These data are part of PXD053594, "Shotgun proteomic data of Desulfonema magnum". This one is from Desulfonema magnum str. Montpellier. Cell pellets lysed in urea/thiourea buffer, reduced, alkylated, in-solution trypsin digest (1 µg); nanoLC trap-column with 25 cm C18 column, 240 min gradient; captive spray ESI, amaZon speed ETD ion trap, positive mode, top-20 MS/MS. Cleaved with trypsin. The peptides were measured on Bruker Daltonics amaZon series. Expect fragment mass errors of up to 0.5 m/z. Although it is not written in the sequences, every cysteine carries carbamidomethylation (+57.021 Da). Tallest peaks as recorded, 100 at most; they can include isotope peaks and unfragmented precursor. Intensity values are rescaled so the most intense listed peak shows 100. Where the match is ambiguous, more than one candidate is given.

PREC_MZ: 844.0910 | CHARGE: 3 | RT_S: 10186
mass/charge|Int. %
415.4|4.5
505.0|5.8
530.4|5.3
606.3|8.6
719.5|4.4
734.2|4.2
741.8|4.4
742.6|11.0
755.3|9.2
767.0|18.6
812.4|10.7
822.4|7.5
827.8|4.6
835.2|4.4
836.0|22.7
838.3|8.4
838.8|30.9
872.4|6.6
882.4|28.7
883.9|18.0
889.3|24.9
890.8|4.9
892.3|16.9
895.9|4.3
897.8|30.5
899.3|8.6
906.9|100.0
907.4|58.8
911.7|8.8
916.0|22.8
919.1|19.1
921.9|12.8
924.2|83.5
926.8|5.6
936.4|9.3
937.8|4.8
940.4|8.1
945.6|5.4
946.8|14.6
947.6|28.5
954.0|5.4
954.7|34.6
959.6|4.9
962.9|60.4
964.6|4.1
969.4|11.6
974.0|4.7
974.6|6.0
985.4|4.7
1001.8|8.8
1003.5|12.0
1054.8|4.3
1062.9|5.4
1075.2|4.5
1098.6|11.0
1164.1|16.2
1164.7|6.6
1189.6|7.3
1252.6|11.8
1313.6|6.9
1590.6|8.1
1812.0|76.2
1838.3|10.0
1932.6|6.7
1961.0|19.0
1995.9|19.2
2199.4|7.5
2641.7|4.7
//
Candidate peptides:
1. IAQVGTISANNDETIGNIIAEAMGK (90%)
Modified residues: none
Chemical formula: C106H180N30O39S
Calculated monoisotopic mass: 2529.2745 Da
Explained intensity: 47%
Cleavages seen: 10 of 24
Source protein: Chaperonin GroEL (groL, A0A975BVW0)
Order not shown by the fragments: I1-T6, S8-E13, T14-I15, N17-I18, A22-M23, G24-K25
Peak identities: y6 606.3, y7 719.5, y9 946.8, y10 1003.5, y18^2 924.2, y19 1961.0, b13 1313.6, b18 1812.0, b18^2 906.9, b19^2 962.9, b20 1995.9, b21^2 1062.9, b23^2 1164.1, b15-18^2 755.3, b18-18^2 897.8, b19-18^2 954.0, a8 742.6, b22^2 or y11-18 1098.6, precursor-18^3 838.3